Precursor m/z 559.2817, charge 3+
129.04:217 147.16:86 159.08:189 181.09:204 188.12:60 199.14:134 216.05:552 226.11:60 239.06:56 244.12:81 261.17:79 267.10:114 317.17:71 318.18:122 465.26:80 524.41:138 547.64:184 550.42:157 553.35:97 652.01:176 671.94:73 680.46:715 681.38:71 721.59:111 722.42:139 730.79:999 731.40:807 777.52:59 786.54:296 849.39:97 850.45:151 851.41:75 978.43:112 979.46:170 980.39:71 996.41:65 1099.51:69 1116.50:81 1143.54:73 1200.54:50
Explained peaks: y1-18 = 129.04; y1 = 147.16; imm. W = 159.08; a2 = 188.12; b2-17 = 199.14; b2 = 216.05; y2-17 = 244.12; y2 = 261.17; b3 = 317.17; y3 = 318.18; y4 = 465.26; y14-18^3 = 524.41; precursor-18^3 = 553.35; y11^2 = 652.01; y12^2 = 680.46; y13^2 = 730.79; y10-17 = 1099.51; y10 = 1116.50
First choice: SQTGWPRGVNQFGNK - 0.99
Mods: none
Calculated monoisotopic mass: 1674.8227 Da
Explained intensity: 55%
Bond coverage: 8 of 14
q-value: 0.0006
Protein match: Cleavage and polyadenylation specificity factor subunit 5 (Nudt21, Q9CQF3)
Residues: 9-23
Residues the ladder does not order: S1-Q2, P6-Q11

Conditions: This sample is of Mus musculus origin. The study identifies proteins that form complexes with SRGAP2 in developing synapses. Sample details: strain: Swiss; material: brain synaptic membrane fraction; time: postnatal day 15; extract: co-immunoprecipitation, on-bead tryptic digest. The protease here was trypsin. Spectra were acquired by HCD fragmentation; the instrument was Orbitrap Fusion. Fragment tolerance: 0.5 m/z.